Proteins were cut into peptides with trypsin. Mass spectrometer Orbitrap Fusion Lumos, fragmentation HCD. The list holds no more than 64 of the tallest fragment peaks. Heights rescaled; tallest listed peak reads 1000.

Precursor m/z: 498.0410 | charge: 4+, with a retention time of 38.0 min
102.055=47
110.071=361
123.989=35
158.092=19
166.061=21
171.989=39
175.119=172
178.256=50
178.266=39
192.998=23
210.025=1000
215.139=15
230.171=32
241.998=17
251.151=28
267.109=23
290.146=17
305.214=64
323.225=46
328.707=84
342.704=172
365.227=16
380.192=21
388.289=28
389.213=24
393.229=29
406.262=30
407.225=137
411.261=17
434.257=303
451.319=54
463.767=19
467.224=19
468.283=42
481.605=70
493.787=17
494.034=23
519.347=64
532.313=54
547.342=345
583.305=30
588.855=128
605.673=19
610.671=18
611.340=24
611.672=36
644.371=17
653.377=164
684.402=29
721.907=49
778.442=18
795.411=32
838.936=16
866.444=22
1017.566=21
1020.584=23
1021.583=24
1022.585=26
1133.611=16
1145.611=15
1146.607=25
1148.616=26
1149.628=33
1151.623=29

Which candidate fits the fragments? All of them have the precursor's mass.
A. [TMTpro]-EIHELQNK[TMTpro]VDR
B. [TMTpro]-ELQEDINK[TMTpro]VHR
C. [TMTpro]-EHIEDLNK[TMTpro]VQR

Option: A; peptide: [TMTpro]-EIHELQNK[TMTpro]VDR.

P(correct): 99%
Ion assignments:
175.119 → y1+ +R
290.146 → y2+ +D
389.213 → y3+ +V
411.261 → y4++ +K[TMTpro]
468.283 → y5++ +N
532.313 → y6++ +Q
588.855 → y7++ +L
653.377 → y8++ +E
721.907 → y9++ +H
481.605 → y9+++
778.442 → y10++ +I
434.257 → b1+ +[TMTpro]-E
547.342 → b2+ +I
684.402 → b3+ +H
342.704 → b3++
407.225 → b4++ +E
463.767 → b5++ +L
158.092 → y1-NH3+
644.371 → y8-H2O++
406.262 → a1+
519.347 → a2+
493.787 → precursor-NH3++++
251.151 → IH internal
267.109 → HE internal
380.192 → IHE internal
102.055 → imm. E
110.071 → imm. H
305.214 → whole tag
494.034 → precursor-NH3++++ iso1